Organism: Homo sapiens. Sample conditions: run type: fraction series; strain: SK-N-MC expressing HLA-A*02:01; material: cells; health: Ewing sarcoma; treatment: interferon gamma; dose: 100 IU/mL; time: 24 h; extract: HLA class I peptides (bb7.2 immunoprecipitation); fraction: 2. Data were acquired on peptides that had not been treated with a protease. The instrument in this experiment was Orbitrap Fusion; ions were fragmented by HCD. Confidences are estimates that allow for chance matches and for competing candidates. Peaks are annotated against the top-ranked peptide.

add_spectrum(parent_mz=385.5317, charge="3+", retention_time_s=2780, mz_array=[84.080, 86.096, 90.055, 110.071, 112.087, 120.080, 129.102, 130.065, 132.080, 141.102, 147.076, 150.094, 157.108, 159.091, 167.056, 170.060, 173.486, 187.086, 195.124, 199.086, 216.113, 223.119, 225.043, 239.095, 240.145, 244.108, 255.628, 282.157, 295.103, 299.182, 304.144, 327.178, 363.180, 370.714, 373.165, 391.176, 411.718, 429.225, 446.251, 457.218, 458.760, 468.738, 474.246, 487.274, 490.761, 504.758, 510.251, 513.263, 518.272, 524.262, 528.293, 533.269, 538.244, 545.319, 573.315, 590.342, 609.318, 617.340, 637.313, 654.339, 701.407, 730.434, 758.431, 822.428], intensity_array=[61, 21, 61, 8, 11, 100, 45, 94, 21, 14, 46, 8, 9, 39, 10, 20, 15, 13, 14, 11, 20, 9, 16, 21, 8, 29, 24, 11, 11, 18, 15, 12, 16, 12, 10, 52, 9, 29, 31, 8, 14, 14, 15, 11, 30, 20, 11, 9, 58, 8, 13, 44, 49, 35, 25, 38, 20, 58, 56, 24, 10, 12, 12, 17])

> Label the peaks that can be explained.
90.055 -> y1 +A; 147.076 -> y2 +G; 518.272 -> y5 +KGW; 617.340 -> y6 +V; 304.144 -> b2 +RM(+15.99); 391.176 -> b3 +S; 538.244 -> b4 +F; 637.313 -> b5 +V; 822.428 -> b7 +KG; 411.718 -> b7^2; 504.758 -> b8^2 +W; 533.269 -> b9^2 +G; 240.145 -> b2-CH4SO; 327.178 -> b3-CH4SO; 373.165 -> b3-H2O; 187.086 -> b3-H2O^2; 474.246 -> b4-CH4SO; 573.315 -> b5-CH4SO; 701.407 -> b6-CH4SO; 758.431 -> b7-CH4SO; 524.262 -> b9-H2O^2; 363.180 -> a3; 510.251 -> a4; 609.318 -> a5; 216.113 -> int GW-CO; 244.108 -> int GW; 429.225 -> int KGWG; 84.080 -> imm(K-NH3); 112.087 -> imm(R-NH3); 120.080 -> imm(F); 159.091 -> imm(W)

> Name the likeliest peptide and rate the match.
RM(+15.99)SFVKGWGA
Match confidence: 99%

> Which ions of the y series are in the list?
y1, y2, y5 and y6.

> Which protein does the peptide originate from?
Mothers against decapentaplegic homolog 5 (SMAD5, Q99717), residues 413 to 422 (not unique: other genes encoding it, 4).

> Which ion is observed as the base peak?
m/z 120.080 is identified as imm(F), representing the immonium ion of phenylalanine.

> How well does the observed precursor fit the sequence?
+2.6 ppm, based on a calculated m/z of 385.5307.